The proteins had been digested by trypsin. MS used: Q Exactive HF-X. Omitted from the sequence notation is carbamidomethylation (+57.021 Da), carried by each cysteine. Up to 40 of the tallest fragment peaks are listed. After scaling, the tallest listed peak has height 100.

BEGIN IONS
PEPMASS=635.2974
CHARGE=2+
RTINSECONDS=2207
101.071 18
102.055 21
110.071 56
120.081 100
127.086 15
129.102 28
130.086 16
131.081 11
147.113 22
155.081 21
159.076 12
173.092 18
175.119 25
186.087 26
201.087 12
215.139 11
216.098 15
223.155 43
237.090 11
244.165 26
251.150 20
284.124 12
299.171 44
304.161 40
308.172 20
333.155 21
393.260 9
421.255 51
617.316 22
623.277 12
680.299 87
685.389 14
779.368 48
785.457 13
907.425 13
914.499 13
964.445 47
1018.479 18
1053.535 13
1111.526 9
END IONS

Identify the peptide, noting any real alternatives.
SAFGQVGGFDER
Probability: 0.99

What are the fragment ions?
ion	m/z
immonium Q	101.071
immonium E	102.055
immonium F	120.081
a2+	131.081
b2+	159.076
y1+	175.119
y2+	304.161
int. FGQ	333.155
y5+	623.277
y6+	680.299
y7+	779.368
y8+	907.425
y9+	964.445

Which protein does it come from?
N-acetylglucosaminyl-diphospho-decaprenol L-rhamnosyltransferase (wbbL, P9WMY3, Mycobacterium tuberculosis), residues 193 to 204.